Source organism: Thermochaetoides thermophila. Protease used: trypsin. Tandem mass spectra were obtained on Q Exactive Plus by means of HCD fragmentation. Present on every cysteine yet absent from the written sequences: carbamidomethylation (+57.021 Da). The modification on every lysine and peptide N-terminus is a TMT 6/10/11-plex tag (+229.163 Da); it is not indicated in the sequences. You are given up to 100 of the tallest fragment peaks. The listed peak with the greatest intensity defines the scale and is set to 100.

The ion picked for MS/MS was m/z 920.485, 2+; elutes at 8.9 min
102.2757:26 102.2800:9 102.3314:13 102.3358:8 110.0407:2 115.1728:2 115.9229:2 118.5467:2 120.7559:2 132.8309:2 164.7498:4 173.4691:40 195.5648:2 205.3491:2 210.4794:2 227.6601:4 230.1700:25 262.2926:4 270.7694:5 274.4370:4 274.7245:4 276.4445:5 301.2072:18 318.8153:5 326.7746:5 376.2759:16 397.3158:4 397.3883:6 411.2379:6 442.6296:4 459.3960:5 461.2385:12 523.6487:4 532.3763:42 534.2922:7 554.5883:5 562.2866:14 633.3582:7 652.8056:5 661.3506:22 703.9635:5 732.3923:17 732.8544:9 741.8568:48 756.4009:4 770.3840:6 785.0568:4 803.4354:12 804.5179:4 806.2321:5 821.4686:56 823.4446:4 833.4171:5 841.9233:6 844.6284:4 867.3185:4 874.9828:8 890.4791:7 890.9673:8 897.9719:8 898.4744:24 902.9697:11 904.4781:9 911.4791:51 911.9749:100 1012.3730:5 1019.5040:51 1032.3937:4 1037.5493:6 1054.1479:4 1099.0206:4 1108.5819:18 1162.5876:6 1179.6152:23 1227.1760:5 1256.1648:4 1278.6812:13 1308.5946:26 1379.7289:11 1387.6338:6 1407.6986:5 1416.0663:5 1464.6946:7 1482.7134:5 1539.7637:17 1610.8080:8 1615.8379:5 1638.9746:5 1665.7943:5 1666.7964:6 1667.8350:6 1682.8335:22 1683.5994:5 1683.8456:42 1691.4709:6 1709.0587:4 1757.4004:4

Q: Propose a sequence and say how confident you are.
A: ACTVAATDSSDRK
Estimated confidence: high

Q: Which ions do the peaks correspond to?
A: 230.1700 is intact tag, 301.2072 is b1, 376.2759 is y1, 461.2385 is b2, 532.3763 is y2, 534.2922 is a3, 562.2866 is b3, 633.3582 is a4, 661.3506 is b4, 732.3923 is b5, 732.8544 is b12++, 770.3840 is y12++, 803.4354 is b6, 821.4686 is y5, 904.4781 is b7, 911.4791 is parent-H2O++, 911.9749 is parent-NH3++, 1019.5040 is b8, 1037.5493 is y7, 1108.5819 is y8, 1162.5876 is y9-NH3, 1179.6152 is y9, 1278.6812 is y10, 1308.5946 is b11, 1379.7289 is y11, 1464.6946 is b12, 1539.7637 is y12

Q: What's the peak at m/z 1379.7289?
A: Identity of m/z 1379.7289: y11 - the last 11 residues (TVAATDSSDRK), charge 1+.

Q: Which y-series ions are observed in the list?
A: y1, y2, y5, y7, y8, y9, y10, y11 and y12.

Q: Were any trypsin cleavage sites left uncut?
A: Cleavage was missed after R12, for a total of 1.

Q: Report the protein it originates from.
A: Alkaline protease-like protein (CTHT_0040330, G0S9Y5, Chaetomium thermophilum), residues 292 to 304.